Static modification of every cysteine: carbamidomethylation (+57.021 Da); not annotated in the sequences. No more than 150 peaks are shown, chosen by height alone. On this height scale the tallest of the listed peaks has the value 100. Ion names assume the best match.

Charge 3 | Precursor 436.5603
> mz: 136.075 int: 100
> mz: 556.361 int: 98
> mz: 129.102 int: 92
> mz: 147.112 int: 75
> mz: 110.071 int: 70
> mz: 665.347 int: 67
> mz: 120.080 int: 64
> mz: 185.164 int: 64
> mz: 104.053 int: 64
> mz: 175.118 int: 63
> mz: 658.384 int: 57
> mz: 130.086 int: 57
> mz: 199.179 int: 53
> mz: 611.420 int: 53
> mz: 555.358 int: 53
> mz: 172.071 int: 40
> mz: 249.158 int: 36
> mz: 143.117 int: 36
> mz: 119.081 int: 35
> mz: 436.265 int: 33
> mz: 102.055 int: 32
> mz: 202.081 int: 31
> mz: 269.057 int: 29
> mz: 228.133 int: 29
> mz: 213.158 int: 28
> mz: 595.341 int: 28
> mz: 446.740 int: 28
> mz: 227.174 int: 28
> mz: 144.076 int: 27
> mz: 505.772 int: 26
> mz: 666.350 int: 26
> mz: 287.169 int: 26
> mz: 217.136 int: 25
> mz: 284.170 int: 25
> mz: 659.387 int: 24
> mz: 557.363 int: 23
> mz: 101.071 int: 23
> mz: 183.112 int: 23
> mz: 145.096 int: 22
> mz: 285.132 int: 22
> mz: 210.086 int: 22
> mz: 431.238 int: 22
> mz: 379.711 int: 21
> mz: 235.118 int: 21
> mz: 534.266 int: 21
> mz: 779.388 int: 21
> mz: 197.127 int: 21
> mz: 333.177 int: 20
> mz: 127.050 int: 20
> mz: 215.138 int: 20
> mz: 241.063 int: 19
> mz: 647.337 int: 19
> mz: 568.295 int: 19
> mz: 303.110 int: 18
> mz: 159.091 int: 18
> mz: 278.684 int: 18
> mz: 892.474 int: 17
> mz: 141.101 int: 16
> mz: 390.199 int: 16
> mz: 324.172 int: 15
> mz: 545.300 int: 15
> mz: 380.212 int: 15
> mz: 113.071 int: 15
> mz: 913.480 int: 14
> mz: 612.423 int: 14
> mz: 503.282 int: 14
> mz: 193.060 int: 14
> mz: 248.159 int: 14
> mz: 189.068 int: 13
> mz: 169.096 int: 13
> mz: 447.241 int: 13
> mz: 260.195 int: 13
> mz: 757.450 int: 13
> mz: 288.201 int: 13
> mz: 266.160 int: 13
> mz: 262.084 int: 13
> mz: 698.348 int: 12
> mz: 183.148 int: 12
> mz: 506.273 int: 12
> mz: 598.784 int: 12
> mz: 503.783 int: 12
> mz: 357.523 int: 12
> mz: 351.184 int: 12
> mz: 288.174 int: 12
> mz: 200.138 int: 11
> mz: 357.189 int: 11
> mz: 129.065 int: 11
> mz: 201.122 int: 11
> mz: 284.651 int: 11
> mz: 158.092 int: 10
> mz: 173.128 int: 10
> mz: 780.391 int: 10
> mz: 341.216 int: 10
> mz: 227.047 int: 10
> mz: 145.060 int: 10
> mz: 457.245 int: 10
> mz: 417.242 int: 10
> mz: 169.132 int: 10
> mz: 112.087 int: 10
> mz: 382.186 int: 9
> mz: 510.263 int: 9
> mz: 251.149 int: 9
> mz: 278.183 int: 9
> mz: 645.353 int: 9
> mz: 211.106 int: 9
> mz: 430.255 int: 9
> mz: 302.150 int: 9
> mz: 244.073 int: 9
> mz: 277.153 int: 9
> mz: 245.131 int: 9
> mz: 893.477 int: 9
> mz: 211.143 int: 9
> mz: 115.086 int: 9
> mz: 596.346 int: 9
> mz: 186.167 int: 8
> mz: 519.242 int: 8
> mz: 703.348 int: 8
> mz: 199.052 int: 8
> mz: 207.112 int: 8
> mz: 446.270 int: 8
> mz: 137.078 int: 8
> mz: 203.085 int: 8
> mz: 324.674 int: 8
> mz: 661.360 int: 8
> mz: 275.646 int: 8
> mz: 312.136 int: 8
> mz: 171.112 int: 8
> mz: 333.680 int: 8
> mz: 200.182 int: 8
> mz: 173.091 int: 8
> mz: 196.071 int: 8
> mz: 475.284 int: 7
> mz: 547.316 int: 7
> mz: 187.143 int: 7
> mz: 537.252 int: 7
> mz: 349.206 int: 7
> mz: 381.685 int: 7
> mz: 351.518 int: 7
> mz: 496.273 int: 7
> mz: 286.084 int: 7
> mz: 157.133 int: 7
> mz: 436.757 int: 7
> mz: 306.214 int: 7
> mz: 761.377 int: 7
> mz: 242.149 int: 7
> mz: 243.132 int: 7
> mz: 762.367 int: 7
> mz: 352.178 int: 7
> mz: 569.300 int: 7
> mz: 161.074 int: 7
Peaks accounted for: {"104.053": "imm. M", "110.071": "imm. H", "120.080": "imm. F", "129.102": "y1-H2O", "130.086": "y1-NH3", "144.076": "a2", "147.112": "y1", "172.071": "b2", "266.160": "y2-H2O", "284.170": "y2", "284.651": "y4^2+", "286.084": "b3-NH3", "302.150": "GMI internal", "303.110": "b3", "333.177": "y5^2+", "333.680": "y5^2+ 13C", "341.216": "ILN internal", "381.685": "y6-NH3^2+", "382.186": "PHF internal", "390.199": "y6^2+", "431.238": "y3", "446.740": "y7^2+", "447.241": "y7^2+ 13C", "503.282": "y8^2+", "503.783": "y8^2+ 13C", "519.242": "PHFH internal", "568.295": "y4", "569.300": "y4 13C", "665.347": "y5", "666.350": "y5 13C", "762.367": "y6-NH3", "779.388": "y6", "780.391": "y6 13C", "892.474": "y7", "893.477": "y7 13C"}
Matches: {"NGMILNPHFHK": "secure"}
Formula: C59H90N18O14S; Monoisotopic mass: 1306.6605 Da; Precursor mass error: -1.1 ppm; Bond coverage: 9 of 10; Measured neutral mass: 1306.659 Da

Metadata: The sample was sourced from Sparus aurata. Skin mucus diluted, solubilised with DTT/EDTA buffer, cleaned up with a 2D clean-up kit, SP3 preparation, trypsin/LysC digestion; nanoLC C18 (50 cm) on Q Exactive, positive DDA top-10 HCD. Sample conditions: material: skin mucus; treatment: hypoxia. The proteins underwent trypsin digestion. MS used: Q Exactive.